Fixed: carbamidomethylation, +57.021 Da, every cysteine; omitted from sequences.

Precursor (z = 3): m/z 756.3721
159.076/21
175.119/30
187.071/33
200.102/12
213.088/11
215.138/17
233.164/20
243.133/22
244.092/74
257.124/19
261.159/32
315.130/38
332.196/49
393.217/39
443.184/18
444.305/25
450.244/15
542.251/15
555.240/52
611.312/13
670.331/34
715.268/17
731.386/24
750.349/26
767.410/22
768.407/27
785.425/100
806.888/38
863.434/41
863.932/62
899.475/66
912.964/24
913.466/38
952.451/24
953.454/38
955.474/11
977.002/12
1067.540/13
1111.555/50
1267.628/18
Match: DAGAQVILCPGDVADPEDIRR (99%)
Error: -3.0 ppm | Intensity explained: 68% | Cleavages seen: 11 of 20 | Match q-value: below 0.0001 | Taxon: Ruegeria pomeroyi | Measured neutral mass: 2266.094 Da
Marked peaks: 175.119 is y_1, 444.305 is y_3, 785.425 is y_6, 393.217 is y_6²⁺, 670.331 is y_12²⁺, 750.349 is y_13²⁺, 806.888 is y_14²⁺, 863.434 is y_15²⁺, 912.964 is y_16²⁺, 977.002 is y_17²⁺, 187.071 is b_2, 244.092 is b_3, 315.130 is b_4, 443.184 is b_5, 542.251 is b_6, 767.410 is y_6-H2O, 768.407 is y_6-NH3, 1067.540 is y_20-H2O²⁺, 159.076 is a_2, 200.102 is internal AQ, 213.088 is internal DP, 257.124 is internal GAQ, 555.240 is internal PGDVAD, 611.312 is internal PEDIR, 863.932 is y_15²⁺ 13C, 913.466 is y_16²⁺ 13C

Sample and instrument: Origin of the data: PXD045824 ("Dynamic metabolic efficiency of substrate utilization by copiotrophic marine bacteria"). Organisms in this study: Alteromonas macleodii and Ruegeria pomeroyi DSS-3. Sample conditions: strain: DSS-3; material: cells; medium: acetate. Proteins were proteolysed with trypsin. Analysis was carried out on Orbitrap Fusion.